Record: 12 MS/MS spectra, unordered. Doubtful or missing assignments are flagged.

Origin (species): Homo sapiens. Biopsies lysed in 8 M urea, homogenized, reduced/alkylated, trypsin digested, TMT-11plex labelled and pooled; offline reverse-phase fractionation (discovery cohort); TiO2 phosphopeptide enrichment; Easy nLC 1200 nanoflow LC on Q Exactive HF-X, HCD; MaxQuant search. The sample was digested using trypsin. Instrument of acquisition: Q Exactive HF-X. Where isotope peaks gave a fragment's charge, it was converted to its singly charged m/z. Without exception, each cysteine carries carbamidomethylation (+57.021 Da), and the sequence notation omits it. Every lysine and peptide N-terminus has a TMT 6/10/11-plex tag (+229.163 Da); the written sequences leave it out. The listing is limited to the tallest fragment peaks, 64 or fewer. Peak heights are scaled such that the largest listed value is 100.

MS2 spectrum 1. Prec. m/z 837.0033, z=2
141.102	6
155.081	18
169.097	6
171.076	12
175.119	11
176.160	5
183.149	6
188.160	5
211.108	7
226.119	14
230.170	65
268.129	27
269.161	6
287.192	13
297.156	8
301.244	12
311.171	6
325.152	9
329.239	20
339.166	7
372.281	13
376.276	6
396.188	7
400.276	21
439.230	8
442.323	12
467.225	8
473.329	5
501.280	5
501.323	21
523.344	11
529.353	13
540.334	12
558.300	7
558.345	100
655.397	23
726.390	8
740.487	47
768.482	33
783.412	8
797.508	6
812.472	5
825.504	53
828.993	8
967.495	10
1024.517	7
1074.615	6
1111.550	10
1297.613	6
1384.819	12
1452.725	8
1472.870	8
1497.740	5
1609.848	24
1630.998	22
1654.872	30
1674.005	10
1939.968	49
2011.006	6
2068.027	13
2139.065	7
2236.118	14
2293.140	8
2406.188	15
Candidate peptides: unidentified

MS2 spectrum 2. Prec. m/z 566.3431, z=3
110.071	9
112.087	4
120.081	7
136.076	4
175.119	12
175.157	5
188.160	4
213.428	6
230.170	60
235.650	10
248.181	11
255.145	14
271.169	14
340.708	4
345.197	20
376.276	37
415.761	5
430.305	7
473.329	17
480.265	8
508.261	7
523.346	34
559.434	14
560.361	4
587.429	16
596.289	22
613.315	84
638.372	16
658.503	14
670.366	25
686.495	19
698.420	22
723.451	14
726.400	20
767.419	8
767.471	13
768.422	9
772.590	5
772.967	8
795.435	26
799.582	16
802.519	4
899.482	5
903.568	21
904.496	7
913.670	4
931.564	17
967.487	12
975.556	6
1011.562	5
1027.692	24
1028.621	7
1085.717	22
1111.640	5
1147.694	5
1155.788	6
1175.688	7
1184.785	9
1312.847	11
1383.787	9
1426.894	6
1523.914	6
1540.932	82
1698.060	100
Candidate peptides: unassigned

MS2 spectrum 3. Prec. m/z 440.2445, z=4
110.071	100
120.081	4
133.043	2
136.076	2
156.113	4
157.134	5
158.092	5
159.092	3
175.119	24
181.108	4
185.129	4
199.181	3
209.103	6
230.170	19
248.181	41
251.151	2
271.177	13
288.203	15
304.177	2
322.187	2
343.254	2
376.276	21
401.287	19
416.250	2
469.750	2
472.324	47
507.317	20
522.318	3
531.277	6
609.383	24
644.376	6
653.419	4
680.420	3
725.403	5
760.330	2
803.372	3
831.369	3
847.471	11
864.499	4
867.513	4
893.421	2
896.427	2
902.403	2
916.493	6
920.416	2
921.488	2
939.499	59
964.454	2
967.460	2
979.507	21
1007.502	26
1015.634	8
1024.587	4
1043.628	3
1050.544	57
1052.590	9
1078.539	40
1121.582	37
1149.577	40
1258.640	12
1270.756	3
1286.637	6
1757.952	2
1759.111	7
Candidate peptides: unidentified

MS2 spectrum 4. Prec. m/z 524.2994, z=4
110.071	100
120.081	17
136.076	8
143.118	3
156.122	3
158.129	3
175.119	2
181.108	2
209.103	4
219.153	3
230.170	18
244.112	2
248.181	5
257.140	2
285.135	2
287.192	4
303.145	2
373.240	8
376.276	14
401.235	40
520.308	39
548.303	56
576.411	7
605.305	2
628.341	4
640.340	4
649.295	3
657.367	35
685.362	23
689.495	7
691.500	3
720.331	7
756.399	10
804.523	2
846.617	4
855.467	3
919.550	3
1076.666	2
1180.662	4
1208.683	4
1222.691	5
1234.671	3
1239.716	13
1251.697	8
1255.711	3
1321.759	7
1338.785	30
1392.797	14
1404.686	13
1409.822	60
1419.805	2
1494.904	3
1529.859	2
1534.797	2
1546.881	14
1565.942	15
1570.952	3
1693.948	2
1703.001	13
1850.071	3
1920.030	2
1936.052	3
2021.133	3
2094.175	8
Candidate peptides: unassigned

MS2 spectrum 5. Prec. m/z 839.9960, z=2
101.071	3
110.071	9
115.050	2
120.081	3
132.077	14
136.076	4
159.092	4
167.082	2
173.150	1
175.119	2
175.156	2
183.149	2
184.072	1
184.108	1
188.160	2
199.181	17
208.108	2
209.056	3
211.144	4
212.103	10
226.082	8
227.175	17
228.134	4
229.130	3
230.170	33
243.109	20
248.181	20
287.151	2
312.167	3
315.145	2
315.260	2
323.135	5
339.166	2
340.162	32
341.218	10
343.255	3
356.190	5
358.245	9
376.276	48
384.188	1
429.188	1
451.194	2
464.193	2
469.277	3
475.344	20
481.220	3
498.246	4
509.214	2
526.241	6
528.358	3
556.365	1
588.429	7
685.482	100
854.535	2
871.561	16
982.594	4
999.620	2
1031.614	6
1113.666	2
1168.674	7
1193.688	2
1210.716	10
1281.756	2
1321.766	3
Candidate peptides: no reliable match

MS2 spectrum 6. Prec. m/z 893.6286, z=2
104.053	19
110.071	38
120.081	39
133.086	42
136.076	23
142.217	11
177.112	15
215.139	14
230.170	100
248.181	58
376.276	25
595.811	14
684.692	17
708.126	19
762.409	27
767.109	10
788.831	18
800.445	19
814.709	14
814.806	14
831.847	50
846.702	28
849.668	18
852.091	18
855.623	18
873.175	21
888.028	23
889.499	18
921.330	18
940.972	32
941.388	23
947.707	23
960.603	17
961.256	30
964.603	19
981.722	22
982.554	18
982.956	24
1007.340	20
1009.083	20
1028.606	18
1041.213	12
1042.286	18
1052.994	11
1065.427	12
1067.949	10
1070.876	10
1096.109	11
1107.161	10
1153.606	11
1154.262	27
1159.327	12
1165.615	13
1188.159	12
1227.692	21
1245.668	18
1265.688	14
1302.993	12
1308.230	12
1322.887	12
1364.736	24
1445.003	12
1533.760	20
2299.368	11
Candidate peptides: unknown

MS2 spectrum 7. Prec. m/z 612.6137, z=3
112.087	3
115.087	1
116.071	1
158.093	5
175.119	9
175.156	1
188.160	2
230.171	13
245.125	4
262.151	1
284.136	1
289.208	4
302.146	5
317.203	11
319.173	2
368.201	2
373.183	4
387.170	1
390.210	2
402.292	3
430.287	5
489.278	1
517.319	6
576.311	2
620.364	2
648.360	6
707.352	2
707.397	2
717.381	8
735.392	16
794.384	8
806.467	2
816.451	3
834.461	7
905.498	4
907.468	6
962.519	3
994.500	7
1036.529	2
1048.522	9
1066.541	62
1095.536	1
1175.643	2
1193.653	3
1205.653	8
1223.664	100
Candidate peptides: no peptide assigned

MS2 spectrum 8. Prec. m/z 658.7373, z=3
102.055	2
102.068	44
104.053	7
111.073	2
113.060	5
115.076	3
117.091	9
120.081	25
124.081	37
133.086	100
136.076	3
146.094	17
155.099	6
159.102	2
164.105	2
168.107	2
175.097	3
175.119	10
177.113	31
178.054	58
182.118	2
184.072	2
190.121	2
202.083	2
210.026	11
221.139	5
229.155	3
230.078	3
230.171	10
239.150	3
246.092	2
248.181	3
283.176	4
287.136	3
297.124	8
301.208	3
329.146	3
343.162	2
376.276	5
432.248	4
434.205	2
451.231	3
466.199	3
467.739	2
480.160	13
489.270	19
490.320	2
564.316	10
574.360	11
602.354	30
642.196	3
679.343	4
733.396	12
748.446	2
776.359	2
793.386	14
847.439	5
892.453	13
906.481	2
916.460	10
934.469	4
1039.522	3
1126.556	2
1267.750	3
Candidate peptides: no confident match

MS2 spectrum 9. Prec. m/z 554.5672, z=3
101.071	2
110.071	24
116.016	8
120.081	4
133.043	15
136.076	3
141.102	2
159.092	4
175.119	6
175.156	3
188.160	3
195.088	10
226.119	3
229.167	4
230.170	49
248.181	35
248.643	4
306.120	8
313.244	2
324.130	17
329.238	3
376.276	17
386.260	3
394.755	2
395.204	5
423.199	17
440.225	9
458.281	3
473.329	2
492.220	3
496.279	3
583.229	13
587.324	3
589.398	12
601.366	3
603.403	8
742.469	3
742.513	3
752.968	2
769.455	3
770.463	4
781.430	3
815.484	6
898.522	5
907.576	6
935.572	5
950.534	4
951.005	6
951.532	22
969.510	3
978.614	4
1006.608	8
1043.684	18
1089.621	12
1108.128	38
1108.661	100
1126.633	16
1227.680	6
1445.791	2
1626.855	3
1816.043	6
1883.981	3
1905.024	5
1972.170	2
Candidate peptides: unassigned

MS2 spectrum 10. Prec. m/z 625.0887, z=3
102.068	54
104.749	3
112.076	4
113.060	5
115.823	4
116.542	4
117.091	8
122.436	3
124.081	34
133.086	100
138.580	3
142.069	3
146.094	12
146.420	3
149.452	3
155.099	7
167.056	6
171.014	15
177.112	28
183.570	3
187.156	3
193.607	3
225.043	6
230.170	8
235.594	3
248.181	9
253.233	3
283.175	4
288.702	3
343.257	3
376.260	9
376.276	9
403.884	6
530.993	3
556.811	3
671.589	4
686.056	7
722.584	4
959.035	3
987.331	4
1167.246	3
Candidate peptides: none found

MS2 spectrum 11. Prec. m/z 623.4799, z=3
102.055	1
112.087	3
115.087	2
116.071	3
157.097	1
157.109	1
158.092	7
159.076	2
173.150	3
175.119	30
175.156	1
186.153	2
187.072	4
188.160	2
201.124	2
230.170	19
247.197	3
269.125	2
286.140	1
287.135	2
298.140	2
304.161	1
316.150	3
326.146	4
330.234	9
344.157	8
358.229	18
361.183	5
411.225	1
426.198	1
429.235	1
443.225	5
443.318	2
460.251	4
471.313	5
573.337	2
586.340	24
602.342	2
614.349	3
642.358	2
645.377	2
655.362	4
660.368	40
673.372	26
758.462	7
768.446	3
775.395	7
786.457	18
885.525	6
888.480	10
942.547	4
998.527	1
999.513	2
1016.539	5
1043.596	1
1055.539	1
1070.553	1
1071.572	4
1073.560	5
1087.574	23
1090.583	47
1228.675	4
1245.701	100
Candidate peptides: no reliable match

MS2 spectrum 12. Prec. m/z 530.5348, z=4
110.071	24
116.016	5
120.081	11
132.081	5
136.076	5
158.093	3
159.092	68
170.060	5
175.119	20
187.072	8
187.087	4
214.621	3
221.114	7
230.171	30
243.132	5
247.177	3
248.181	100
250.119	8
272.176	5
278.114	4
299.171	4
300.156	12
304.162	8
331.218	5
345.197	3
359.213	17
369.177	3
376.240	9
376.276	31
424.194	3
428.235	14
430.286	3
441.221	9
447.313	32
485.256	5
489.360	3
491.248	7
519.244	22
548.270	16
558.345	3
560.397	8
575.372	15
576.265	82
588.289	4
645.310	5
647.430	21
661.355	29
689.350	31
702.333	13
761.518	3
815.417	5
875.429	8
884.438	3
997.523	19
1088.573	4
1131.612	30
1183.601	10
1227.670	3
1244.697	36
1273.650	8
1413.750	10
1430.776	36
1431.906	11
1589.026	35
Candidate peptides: no confident match